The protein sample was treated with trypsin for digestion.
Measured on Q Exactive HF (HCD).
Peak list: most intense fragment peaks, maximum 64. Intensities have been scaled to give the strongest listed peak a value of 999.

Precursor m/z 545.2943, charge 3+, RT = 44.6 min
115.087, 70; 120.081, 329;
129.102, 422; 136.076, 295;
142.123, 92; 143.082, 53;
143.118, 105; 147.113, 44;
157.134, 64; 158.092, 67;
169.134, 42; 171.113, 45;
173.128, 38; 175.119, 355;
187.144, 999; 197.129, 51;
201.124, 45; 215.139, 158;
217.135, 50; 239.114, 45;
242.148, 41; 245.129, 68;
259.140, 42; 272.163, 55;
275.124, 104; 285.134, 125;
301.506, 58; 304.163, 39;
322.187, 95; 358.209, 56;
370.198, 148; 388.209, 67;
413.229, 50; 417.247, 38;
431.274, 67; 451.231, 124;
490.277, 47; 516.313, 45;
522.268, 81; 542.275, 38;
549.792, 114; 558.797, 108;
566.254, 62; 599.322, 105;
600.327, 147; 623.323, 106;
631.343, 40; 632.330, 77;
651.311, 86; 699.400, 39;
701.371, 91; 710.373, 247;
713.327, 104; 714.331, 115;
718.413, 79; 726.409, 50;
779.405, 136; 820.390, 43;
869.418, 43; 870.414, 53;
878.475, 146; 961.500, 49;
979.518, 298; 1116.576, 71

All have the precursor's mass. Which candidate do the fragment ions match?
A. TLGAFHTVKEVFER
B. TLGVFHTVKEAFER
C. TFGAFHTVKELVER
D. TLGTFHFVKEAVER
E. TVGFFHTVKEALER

TLGVFHTVKEAFER, listed as B. b and y ions matched to peaks: 6 for A, 14 for B, 3 for C, 6 for D and 4 for E.

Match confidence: near certain
What each peak is: 120.081 F immonium, 143.118 int LG-CO, 158.092 y1-NH3, 171.113 int LG, 173.128 int TV-CO, 175.119 y1, 187.144 a2, 197.129 b2-H2O, 201.124 int TV, 215.139 b2, 239.114 int HT, 272.163 b3, 285.134 int FH, 304.163 y2, 417.247 int LGVF, 451.231 y3, 522.268 y4, 549.792 y9-H2O++, 558.797 y9++, 623.323 y10-H2O++, 632.330 y10++, 651.311 y5, 701.371 y12-H2O++, 710.373 y12++, 779.405 y6, 878.475 y7, 979.518 y8, 1116.576 y9
Probably mixed in: HHLPNYGVFDEFR [z=3] - 275.124 b2, 322.187 y2, 388.209 b3, 566.254 y4, 713.327 y5, 869.418 y7